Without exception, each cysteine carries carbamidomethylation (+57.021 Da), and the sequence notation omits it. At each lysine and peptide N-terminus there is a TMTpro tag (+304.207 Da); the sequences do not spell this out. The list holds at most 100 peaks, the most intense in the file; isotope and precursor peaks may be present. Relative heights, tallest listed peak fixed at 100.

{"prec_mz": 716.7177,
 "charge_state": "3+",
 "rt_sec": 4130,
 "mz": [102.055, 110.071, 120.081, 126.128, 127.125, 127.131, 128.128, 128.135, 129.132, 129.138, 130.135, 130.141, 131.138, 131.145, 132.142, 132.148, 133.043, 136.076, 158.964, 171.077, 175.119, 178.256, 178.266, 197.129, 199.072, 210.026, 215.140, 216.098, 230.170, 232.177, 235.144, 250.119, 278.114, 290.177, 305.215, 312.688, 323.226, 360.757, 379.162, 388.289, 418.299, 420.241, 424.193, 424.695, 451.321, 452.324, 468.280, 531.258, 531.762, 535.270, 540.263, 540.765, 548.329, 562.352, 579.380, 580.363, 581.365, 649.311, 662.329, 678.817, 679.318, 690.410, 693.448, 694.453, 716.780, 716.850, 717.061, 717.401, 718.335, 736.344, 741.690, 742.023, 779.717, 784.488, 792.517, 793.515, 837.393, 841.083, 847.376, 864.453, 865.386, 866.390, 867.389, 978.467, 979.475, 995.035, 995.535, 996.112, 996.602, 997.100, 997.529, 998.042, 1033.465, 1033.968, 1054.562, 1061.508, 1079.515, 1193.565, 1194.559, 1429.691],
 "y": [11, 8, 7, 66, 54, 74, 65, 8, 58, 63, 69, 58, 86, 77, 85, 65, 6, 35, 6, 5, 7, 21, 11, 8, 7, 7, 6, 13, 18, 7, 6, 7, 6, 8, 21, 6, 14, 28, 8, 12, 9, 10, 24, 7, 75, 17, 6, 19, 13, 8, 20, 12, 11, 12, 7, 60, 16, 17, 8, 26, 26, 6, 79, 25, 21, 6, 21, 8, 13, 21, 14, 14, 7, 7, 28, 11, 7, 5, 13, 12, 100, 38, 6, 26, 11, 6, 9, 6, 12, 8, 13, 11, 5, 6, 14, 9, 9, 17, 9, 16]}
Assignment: DDGGSEITNYVLEK (very high)
Mods: only the fixed ones | Elemental formula: C81[13C]14H152N18[15N]4O33 | Mass error: +3.2 ppm | Explained intensity: 72% | Bonds covered: 12 of 13 | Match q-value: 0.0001 | Protein: Titin (Ttn, A2ASS6) | Protein's organism: Mus musculus | Neutral mass: 2147.131 Da
Fragment ions: 102.055 imm E, 126.128 reporter, 127.125 reporter, 127.131 reporter, 128.128 reporter, 128.135 reporter, 129.132 reporter, 129.138 reporter, 130.135 reporter, 130.141 reporter, 131.138 reporter, 131.145 reporter, 132.142 reporter, 132.148 reporter, 136.076 imm Y, 197.129 IT-H2O internal, 215.140 IT internal, 216.098 TN internal, 250.119 NY-CO internal, 278.114 NY internal, 305.215 cleaved tag, 379.162 TNY internal, 420.241 b1, 451.321 y1, 452.324 y1 iso1, 535.270 b2, 562.352 y2-H2O, 580.363 y2, 581.365 y2 iso1, 649.311 b4, 693.448 y3, 694.453 y3 iso1, 718.335 b5-H2O, 736.344 b5, 792.517 y4, 793.515 y4 iso1, 837.393 a6, 847.376 b6-H2O, 865.386 b6, 866.390 b6 iso1, 867.389 b6 iso2, 978.467 b7, 979.475 b7 iso1, 1061.508 b8-H2O, 1079.515 b8, 1193.565 b9, 1194.559 b9 iso1

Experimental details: The biological source of the sample is Mus musculus. Recorded for this sample: material: heart. The digest was prepared with trypsin. MS/MS on Orbitrap Fusion Lumos, fragmentation by HCD.